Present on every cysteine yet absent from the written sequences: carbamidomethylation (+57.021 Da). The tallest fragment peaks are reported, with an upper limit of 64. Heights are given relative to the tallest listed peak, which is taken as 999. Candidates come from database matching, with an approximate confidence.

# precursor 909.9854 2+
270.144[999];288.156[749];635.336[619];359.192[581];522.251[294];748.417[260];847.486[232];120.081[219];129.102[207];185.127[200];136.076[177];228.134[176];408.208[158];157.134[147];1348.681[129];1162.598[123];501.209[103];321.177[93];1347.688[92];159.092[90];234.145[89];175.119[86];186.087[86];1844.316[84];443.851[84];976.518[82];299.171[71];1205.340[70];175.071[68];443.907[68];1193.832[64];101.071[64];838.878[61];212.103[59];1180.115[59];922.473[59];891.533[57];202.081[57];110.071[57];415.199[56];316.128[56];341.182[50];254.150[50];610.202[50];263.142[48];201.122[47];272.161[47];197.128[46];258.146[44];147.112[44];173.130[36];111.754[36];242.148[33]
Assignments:
* 147.11 = y1
* 234.15 = y2
* 321.18 = y3
* 408.21 = y4
* 522.25 = y5
* 635.34 = y6
* 748.42 = y7
* 847.49 = y8
* 1162.60 = y10
* 1347.69 = y12
* 175.07 = b2
* 288.16 = b3
* 359.19 = b4
* 129.10 = y1-H2O
* 270.14 = b3-H2O
* 341.18 = b4-H2O
* 157.13 = int LA-CO
* 173.13 = int SL-CO
* 185.13 = int LA
* 186.09 = int GQ
* 201.12 = int SL
* 202.08 = int NS
* 228.13 = int LN
* 242.15 = int AIG
* 254.15 = int SLA-H2O
* 272.16 = int SLA
* 299.17 = int IGQ
* 316.13 = int WE
* 415.20 = int WEV
* 501.21 = int GQWE
* 101.07 = imm(Q)
* 159.09 = imm(W)
* 1348.68 = y12 M+1
Assignment: SSLAIGQWEVILNSSSK, confident, 99%
Modified residues: none
Intensity explained: 80%
Backbone bonds with an ion: 13 of 16
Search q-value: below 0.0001
Protein: Flagellar filament outer layer protein (flaA, A0A0B7GZY3)
Position in protein: 72-88

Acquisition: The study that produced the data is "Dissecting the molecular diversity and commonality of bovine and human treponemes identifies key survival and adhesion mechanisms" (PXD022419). The sample: material: cell pellet. Digestion: trypsin. Analysis was carried out on Q Exactive.